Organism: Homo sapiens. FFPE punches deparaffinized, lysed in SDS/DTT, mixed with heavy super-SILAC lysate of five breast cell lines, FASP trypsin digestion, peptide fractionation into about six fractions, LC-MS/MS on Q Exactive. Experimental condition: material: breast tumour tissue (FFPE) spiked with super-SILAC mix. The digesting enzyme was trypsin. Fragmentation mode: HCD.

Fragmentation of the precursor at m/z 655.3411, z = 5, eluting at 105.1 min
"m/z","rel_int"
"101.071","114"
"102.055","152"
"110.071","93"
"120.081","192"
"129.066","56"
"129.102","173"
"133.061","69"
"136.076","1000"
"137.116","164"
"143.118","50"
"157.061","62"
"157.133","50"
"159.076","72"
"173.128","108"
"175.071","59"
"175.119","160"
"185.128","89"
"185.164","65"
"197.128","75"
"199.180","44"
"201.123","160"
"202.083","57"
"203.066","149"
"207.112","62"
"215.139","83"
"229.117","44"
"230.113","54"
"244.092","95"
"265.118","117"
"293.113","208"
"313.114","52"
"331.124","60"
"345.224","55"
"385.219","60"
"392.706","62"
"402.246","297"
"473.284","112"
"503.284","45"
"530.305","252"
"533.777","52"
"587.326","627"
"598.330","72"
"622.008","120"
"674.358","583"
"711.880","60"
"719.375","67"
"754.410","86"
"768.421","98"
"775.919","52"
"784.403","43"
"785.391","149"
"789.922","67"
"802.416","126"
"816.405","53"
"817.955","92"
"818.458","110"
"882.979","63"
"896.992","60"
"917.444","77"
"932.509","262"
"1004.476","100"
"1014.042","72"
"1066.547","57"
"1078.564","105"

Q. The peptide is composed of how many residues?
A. A total of 30 residues.

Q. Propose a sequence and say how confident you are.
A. KC(+57.02)LREEIHKDLLVTGAYEISDQSGGAGGLR 99%

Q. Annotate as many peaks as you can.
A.
101.071	imm Q
102.055	imm E
110.071	imm H
129.066	internal GA
136.076	imm Y
159.076	internal TG
173.128	internal VT-CO
175.071	internal SD-CO
175.119	y1
201.123	internal VT
202.083	internal SGG
203.066	internal SD
229.117	internal DL
230.113	internal TGA
244.092	internal DQ
265.118	internal YE-CO
293.113	internal YE
313.114	internal SDQ-H2O
331.124	internal SDQ
345.224	y3
385.219	y4-NH3
392.706	y9-H2O²⁺
402.246	y4
473.284	y5
530.305	y6
533.777	b8²⁺
587.326	y7
598.330	b15³⁺
622.008	b16³⁺
674.358	y8
711.880	b11²⁺
719.375	b18³⁺
768.421	b12²⁺
784.403	y9-H2O
785.391	y9-NH3
802.416	y9
816.405	b6
817.955	b13²⁺
818.458	b13²⁺+i
896.992	b15²⁺
917.444	y10
932.509	b16²⁺
1004.476	y11
1014.042	b17²⁺
1066.547	b8
1078.564	b18²⁺

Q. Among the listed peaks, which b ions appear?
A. b6, b8, b11, b12, b13, b15, b16, b17 and b18.